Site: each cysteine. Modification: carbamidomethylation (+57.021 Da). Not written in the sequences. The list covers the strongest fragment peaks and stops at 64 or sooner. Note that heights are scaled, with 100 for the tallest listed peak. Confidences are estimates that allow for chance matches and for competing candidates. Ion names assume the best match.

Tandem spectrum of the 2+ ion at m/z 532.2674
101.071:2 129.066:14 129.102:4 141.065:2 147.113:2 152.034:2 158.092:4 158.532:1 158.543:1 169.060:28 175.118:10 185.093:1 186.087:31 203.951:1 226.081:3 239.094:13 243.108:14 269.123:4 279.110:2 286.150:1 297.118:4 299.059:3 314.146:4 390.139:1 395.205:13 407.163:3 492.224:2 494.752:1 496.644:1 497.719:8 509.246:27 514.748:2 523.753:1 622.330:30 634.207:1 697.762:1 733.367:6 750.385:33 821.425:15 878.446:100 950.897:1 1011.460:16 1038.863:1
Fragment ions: 175.118 y1 | 395.205 y3 | 509.246 y4 | 622.330 y5 | 750.385 y6 | 821.425 y7 | 878.446 y8 | 186.087 b2 | 243.108 b3 | 314.146 b4 | 492.224 y4-NH3 | 733.367 y6-NH3 | 169.060 b2-NH3 | 226.081 b3-NH3 | 297.118 b4-NH3 | 158.092 a2 | 286.150 a4 | 523.753 precursor-NH3^2+ | 129.066 GA internal | 101.071 imm Q
Candidates, best first:
1. GQGAQLNGYR - confident, 99%
Modifications: none
Elemental formula: C44H70N16O15
Calculated mass: 1062.5207 Da
Error: -0.4 ppm
Matched intensity: 82%
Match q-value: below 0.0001
Taxon: Escherichia coli
Stretches of unproven order: G1-Q2, G8-Y9

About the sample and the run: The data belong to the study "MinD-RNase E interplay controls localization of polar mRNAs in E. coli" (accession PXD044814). The analysed material came from Escherichia coli. The sample: strain: chi1488 (minicell-producing); material: minicells (cell poles); extract: anti-GFP pull-down of MS2-GFP-bound RNA, on-bead tryptic digest. The protease here was trypsin. MS/MS acquired on Q Exactive Plus. Processing: isotope clusters collapsed and converted to charge 1; other peaks left as measured.